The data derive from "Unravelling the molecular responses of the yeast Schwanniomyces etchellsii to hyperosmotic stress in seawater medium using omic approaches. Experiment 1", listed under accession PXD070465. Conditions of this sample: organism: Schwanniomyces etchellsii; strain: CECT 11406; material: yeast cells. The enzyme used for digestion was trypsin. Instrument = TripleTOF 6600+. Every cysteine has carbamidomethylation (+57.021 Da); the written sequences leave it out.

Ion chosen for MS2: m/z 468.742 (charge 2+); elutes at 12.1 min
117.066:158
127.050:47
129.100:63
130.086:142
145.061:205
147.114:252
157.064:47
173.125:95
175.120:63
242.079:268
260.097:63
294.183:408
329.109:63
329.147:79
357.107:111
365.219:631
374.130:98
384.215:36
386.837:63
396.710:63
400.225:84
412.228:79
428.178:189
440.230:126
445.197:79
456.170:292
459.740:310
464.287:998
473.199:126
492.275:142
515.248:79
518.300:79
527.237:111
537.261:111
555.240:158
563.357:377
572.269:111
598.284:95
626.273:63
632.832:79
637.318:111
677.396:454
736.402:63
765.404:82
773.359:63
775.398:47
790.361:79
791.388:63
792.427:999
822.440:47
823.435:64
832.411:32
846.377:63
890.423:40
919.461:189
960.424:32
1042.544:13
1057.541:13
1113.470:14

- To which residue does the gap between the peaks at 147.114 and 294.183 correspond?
  The spacing comes out at 147.069. That corresponds to phenylalanine (F), residue mass 147.068.

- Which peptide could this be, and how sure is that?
  GSDNVVAFK
Reliability: 0.99

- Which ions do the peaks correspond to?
  y7 792.427, y4 464.287, y3 365.219, y6 677.396, y2 294.183, y5 563.357, precursor-H2O 2+ 459.740, b5-NH3 456.170, b3-H2O 242.079, y1 147.114, b2 145.061, a2 117.066, b6-NH3 555.240, y1-NH3 130.086, y8 2+ 440.230, b5 473.199, b4-NH3 357.107, b6 572.269, b4 374.130, internal DNV 329.147, b8 790.361, y7 2+ 396.710, b7-NH3 626.273, b8-NH3 773.359, b2-H2O 127.050, y7-NH3 775.398

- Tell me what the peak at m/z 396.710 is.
  Peak m/z 396.710 -> y7 2+: the last 7 residues (DNVVAFK), charge 2+.

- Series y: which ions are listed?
  y1, y2, y3, y4, y5, y6, y7 and y8.

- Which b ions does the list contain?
  b2, b4, b5, b6 and b8.

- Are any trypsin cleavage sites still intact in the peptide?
  The peptide contains none.